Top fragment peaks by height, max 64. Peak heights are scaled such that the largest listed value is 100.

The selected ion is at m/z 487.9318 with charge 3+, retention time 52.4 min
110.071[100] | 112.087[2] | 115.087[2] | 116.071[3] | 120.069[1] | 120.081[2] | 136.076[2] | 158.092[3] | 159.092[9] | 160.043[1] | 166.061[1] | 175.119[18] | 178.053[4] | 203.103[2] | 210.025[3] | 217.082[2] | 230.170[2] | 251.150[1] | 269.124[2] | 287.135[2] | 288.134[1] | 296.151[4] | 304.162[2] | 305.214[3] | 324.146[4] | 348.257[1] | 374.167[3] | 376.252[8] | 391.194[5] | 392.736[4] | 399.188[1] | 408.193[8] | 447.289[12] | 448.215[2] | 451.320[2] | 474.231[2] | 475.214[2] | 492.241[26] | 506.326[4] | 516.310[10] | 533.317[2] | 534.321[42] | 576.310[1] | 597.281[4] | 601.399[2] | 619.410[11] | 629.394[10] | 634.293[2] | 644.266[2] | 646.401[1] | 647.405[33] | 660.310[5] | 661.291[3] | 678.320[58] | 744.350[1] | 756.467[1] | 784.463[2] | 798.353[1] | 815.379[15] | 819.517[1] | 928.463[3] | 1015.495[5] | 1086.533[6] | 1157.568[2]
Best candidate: [+304.2071]-AASLHWTSER
Confidence: secure, 99%
Mods: a TMTpro tag on the N-terminus
Bonds covered: 9 of 9
Organism: Mus musculus
Measured neutral mass: 1460.774 Da
Labelled peaks: 110.071 (imm. H), 112.087 (imm. R-NH3), 158.092 (y1-NH3), 159.092 (imm. W), 175.119 (y1), 217.082 (int(SE)), 251.150 (int(LH)), 287.135 (y2-NH3), 288.134 (int(WT)), 296.151 (int(HW-CO)), 304.162 (y2), 305.214 (intact tag), 324.146 (int(HW)), 348.257 (a1), 374.167 (y3-NH3), 376.252 (b1), 391.194 (y3), 392.736 (b5²⁺), 399.188 (y6-H2O²⁺), 408.193 (y6²⁺), 447.289 (b2), 474.231 (y4-H2O), 475.214 (y4-NH3), 492.241 (y4), 506.326 (a3), 516.310 (b3-H2O), 534.321 (b3), 619.410 (a4), 629.394 (b4-H2O), 647.405 (b4), 660.310 (y5-H2O), 661.291 (y5-NH3), 678.320 (y5), 756.467 (a5), 784.463 (b5), 798.353 (y6-NH3), 815.379 (y6), 928.463 (y7), 1015.495 (y8), 1086.533 (y9)

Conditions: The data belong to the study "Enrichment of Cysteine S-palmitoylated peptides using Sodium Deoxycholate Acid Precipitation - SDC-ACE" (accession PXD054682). Species listed for the study: Acyrthosiphon pisum and Mus musculus. Sample conditions: material: tissue membrane protein fraction (pooled TMT mix of six tissues); tmt channels: kidney, heart, brain, liver, brown adipose tissue, white adipose tissue (2 replicates each), tissue mixture; extract: SDC-ACE enriched de-palmitoylated peptides; method: TMTpro labelling, high pH RP fractionation, Orbitrap Exploris 480, HCD; fraction: high pH fraction 04. The protease used was trypsin. Fragmentation was carried out by HCD.